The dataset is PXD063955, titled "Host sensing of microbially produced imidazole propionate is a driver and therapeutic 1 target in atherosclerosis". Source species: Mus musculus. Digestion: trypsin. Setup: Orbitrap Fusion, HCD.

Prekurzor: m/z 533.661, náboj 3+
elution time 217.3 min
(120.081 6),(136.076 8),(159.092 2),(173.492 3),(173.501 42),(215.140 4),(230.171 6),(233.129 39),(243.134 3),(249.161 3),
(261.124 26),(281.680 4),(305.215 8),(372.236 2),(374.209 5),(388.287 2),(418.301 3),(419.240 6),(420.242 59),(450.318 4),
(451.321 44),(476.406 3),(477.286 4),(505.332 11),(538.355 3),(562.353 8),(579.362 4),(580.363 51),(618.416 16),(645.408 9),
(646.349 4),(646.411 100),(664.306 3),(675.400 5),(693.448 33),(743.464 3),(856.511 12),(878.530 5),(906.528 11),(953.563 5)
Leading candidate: [TMTpro]-DLIPYLEK[TMTpro] (confidence 99%)
Share of listed intensity explained: 80%
From protein: U5 small nuclear ribonucleoprotein 200 kDa helicase (Snrnp200, Q6P4T2)
Position in protein: 1596-1603
Protein's organism: Mus musculus
Precursor neutral mass: 1597.961 Da
Peak labels: 451.321: y1, 580.363: y2, 693.448: y3, 856.511: y4, 953.563: y5, 477.286: y5 2+, 420.242: b1, 646.411: b3, 743.464: b4, 906.528: b5, 562.353: y2-H2O, 281.680: y2-H2O 2+, 505.332: a2, 618.416: a3, 878.530: a5, 215.140: internal LE-CO, 233.129: internal PY-CO, 243.134: internal LE, 261.124: internal PY, 374.209: internal IPY, 136.076: Imm-Y, 305.215: whole tag